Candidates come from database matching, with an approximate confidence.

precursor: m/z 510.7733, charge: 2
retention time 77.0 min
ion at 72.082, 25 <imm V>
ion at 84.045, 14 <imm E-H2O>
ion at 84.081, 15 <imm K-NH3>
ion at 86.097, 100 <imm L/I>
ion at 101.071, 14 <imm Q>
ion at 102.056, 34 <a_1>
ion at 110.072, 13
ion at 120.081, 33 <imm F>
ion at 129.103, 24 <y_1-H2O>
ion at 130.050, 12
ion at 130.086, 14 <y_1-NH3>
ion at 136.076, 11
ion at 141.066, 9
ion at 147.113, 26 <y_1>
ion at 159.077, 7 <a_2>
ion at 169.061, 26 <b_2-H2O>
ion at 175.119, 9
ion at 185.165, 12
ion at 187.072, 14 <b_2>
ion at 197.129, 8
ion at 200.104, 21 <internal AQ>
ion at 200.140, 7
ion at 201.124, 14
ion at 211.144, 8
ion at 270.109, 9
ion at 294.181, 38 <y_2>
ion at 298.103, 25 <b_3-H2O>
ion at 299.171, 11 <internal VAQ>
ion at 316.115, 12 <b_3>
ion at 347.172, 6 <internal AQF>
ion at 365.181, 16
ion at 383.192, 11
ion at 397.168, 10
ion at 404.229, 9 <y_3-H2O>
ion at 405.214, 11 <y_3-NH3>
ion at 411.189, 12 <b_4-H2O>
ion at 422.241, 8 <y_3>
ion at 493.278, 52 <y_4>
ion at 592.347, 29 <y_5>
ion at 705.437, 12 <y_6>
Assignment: EGELVAQFK [0.99]
Modifications: none
Mass error: +3.2 ppm
Intensity explained: 80%

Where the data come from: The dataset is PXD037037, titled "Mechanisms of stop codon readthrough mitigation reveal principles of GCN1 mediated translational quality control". The study covers Caenorhabditis elegans and Homo sapiens. Proteins were subjected to digestion with trypsin. Setup: Q Exactive HF, HCD.